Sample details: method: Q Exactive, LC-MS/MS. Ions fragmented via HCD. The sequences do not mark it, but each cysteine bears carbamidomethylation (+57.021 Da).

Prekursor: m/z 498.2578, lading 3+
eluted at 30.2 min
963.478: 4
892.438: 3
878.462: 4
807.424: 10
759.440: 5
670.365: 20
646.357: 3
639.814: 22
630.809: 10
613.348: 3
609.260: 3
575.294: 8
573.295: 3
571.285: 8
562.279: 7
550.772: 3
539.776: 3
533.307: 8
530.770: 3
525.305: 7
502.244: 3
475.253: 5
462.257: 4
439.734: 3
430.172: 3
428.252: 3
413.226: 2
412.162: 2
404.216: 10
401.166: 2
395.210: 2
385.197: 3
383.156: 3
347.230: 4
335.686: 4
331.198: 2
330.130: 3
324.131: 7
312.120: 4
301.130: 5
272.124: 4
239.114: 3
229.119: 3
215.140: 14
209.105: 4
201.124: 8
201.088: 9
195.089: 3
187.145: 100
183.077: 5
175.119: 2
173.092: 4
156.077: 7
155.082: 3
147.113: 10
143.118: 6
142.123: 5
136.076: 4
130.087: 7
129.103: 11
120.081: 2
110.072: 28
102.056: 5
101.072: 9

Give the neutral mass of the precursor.
1491.752 Da, obtained as 3 × (m/z − 1.00728).

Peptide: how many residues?
It has 14 residues.

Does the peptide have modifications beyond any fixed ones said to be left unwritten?
No, none.

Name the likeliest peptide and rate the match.
TIEAEAAHGTVTRH (very high, 99%)

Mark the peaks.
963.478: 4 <n/a>
892.438: 3 <n/a>
878.462: 4 <y8>
807.424: 10 <y7>
759.440: 5 <n/a>
670.365: 20 <y6>
646.357: 3 <n/a>
639.814: 22 <y12++>
630.809: 10 <y12-H2O++>
613.348: 3 <y5>
609.260: 3 <n/a>
575.294: 8 <y11++>
573.295: 3 <n/a>
571.285: 8 <n/a>
562.279: 7 <n/a>
550.772: 3 <n/a>
539.776: 3 <y10++>
533.307: 8 <n/a>
530.770: 3 <y10-H2O++>
525.305: 7 <n/a>
502.244: 3 <n/a>
475.253: 5 <y9++>
462.257: 4 <n/a>
439.734: 3 <y8++>
430.172: 3 <n/a>
428.252: 3 <n/a>
413.226: 2 <y3>
412.162: 2 <n/a>
404.216: 10 <y7++>
401.166: 2 <int EAEA>
395.210: 2 <n/a>
385.197: 3 <n/a>
383.156: 3 <n/a>
347.230: 4 <n/a>
335.686: 4 <y6++>
331.198: 2 <n/a>
330.130: 3 <int EAE>
324.131: 7 <n/a>
312.120: 4 <int EAE-H2O>
301.130: 5 <n/a>
272.124: 4 <int AEA>
239.114: 3 <n/a>
229.119: 3 <n/a>
215.140: 14 <b2>
209.105: 4 <int AH>
201.124: 8 <int TV>
201.088: 9 <int EA>
195.089: 3 <int HG>
187.145: 100 <a2>
183.077: 5 <int EA-H2O>
175.119: 2 <n/a>
173.092: 4 <int EA-CO>
156.077: 7 <y1>
155.082: 3 <n/a>
147.113: 10 <n/a>
143.118: 6 <n/a>
142.123: 5 <n/a>
136.076: 4 <n/a>
130.087: 7 <n/a>
129.103: 11 <n/a>
120.081: 2 <n/a>
110.072: 28 <imm. H>
102.056: 5 <imm. E>
101.072: 9 <n/a>

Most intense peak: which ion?
The annotation at m/z 187.145 is a2, which stands for the first 2 residues (TI), charge 1+, minus CO.